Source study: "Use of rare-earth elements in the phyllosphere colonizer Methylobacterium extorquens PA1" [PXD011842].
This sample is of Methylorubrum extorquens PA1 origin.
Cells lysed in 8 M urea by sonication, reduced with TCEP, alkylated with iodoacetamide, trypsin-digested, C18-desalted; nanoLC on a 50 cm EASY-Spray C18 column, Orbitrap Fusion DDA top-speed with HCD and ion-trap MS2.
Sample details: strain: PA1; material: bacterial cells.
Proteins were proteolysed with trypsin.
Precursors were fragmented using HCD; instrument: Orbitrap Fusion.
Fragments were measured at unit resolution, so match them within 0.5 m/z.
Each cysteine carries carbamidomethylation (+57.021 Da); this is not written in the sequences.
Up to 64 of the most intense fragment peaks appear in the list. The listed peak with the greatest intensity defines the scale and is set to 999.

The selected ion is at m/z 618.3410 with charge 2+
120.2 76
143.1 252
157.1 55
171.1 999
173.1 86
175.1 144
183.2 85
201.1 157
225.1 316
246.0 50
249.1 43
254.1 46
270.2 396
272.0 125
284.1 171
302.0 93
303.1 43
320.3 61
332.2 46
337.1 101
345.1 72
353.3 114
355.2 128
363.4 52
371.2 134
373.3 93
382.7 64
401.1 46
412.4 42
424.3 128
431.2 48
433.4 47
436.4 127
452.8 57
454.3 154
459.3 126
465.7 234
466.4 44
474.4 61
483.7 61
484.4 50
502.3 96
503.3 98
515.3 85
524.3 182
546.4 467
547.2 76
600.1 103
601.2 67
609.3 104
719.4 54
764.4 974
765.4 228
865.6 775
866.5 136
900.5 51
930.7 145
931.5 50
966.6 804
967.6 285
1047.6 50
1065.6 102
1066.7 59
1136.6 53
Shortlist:
* VAVTTFASNVAR (very strong)
Modifications: none
Chemical formula: C54H90N16O17
Error: +0.4 ppm
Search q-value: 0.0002
Observed mass: 1234.667 Da
Order taken from the database: F6-A7
Assigned peaks:
120.2  imm(F)
143.1  a2
157.1  y1-H2O
171.1  b2
175.1  y1
246.0  y2
270.2  b3
345.1  y3
353.3  b4-H2O
371.2  b4
382.7  y7²⁺
424.3  y8-H2O²⁺
433.4  y8²⁺
454.3  b5-H2O
459.3  y4
483.7  y9²⁺
524.3  y10-H2O²⁺
546.4  y5
547.2  y5 iso1
609.3  p-H2O²⁺
764.4  y7
765.4  y7 iso1
865.6  y8
866.5  y8 iso1
966.6  y9
967.6  y9 iso1
1047.6  y10-H2O
1065.6  y10
1066.7  y10 iso1
1136.6  y11